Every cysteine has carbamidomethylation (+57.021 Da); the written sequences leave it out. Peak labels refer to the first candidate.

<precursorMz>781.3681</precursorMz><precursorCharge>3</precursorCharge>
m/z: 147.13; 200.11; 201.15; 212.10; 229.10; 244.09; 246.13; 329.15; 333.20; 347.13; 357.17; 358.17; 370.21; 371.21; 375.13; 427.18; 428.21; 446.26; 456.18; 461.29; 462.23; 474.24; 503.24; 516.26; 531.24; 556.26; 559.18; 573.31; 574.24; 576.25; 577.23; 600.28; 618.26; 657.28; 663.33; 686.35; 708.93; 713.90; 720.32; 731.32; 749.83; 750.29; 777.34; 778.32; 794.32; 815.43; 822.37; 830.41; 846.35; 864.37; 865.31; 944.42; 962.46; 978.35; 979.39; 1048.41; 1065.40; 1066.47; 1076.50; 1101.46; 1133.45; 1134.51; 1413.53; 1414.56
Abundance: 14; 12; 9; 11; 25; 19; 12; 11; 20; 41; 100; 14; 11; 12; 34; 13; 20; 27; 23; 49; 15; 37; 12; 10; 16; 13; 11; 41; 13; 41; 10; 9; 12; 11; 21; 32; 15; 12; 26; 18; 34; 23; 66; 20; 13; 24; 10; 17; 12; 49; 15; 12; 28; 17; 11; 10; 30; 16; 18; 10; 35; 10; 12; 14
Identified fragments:
mz,ion
147.13,y1 +K
246.13,y2 +V
333.20,y3 +S
461.29,y5 +GA
576.25,y6 +N[Deamidated]
663.33,y7 +S
720.32,y8 +G
777.34,y9 +G
864.37,y10 +S
978.35,y11 +N
1065.40,y12 +S
1413.53,y16
944.42,y21++
229.10,b2 +LD
357.17,b3 +Q
456.18,b4 +V
830.41,b8
846.35,y10-H2O
329.15,a3
428.21,a4
358.17,b3 13C
462.23,y5 13C
577.23,y6 13C
778.32,y9 13C
865.31,y10 13C
979.39,y11 13C
1066.47,y12 13C
1414.56,y16 13C
Interpretation: LDQVPGGYVGSGFSNSGGSN[Deamidated]GASVK
Posterior probability: 95%
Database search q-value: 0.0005; Protein: Phycobiliprotein ApcE (Tery_2209, Q112Y6); Position in protein: 522-546; Organism: Trichodesmium erythraeum; Measured neutral mass: 2341.082 Da; Residues the ladder does not order: L1-D2, P5-Y8, G10-F13, G21-A22

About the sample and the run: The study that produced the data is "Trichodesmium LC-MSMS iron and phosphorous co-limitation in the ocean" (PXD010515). Sample from Trichodesmium erythraeum IMS101. Protease: trypsin. Instrument of acquisition: Orbitrap Fusion. Fragment tolerance: 0.5 m/z.